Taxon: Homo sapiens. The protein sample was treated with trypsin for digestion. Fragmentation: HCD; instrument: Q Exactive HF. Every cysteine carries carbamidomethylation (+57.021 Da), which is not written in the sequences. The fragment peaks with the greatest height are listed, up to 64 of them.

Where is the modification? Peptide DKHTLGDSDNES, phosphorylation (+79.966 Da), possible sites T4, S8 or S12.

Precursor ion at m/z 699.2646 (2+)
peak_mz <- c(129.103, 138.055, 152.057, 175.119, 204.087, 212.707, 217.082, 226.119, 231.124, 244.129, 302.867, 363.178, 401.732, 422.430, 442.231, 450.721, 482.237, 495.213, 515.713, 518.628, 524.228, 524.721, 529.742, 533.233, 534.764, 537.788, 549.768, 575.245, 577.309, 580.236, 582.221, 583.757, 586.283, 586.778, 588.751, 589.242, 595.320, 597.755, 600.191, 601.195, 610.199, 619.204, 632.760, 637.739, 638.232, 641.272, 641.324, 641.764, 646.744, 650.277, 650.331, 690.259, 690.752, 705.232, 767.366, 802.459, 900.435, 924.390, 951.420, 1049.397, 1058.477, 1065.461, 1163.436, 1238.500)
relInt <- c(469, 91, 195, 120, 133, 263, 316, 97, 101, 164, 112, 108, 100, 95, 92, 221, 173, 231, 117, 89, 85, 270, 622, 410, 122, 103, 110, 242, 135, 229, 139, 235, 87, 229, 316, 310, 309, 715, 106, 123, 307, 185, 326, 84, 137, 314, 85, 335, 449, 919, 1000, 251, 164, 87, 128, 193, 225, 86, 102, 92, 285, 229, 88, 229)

The site is S8, and the peptide is written DKHTLGDS[+79.9663]DNES. b4 at 482.237, b5 at 595.320 and b7 at 767.366: consistent with S8, not with T4. Modification at S8 explains b10^2 at 582.221, b11^2 at 646.744 and b9 at 1049.397; modification at S12 does not.

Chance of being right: 99%
Matched peaks:
b2: 244.13
b4: 482.24
b5: 595.32
b7: 767.37
b9: 1049.40
b10: 1163.44
b10^2: 582.22
b11^2: 646.74
y2-18: 217.08
y7-98: 705.23
b2-18: 226.12
b3-18: 363.18
b5-18: 577.31
b9-98: 951.42
b10-98: 1065.46
b10-98^2: 533.23
b11-98^2: 597.76
b11-18^2: 637.74
b11-17^2: 638.23
p-98^2: 650.28
p-18^2: 690.26
p-17^2: 690.75